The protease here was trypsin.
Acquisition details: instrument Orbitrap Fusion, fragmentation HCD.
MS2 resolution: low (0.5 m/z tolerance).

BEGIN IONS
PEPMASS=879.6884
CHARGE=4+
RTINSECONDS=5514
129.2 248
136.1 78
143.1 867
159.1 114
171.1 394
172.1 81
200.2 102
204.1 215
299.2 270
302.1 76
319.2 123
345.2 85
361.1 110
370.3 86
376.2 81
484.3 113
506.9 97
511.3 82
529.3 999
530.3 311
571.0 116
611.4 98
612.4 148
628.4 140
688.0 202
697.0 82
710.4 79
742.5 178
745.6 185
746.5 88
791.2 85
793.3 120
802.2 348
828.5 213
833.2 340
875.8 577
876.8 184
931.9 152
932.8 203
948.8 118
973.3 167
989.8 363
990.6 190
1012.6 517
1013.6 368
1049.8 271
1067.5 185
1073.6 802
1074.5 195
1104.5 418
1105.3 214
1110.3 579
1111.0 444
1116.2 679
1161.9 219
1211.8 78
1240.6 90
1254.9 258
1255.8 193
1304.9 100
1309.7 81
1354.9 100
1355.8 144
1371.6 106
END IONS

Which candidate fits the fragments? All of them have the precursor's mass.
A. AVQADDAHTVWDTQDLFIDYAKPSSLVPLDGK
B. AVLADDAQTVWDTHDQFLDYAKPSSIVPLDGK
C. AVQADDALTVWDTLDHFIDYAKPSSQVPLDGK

A
Compare the matched b and y ions: 28 for A, 18 for B and 15 for C.

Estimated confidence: confident
Peak annotations:
y1-H2O+ 129.2
imm(Y) 136.1
a2+ 143.1
imm(W) 159.1
b2+ 171.1
y2+ 204.1
b3+ 299.2
y3-NH3+ 302.1
y3+ 319.2
b4+ 370.3
y10++ 506.9
y5-H2O+ 511.3
y5+ 529.3
y5+ 13C 530.3
y11++ 571.0
y6-NH3+ 611.4
y6+ 628.4
y13++ 688.0
y14++ 745.6
y15++ 802.2
y8+ 828.5
y16++ 875.8
y17++ 931.9
y18++ 989.8
y10+ 1012.6
y10+ 13C 1013.6
y28+++ 1049.8
y29+++ 1073.6
y20++ 1104.5
y30+++ 1116.2
y21++ 1161.9
y12+ 1211.8
y22++ 1254.9
b12+ 1309.7
y24++ 1354.9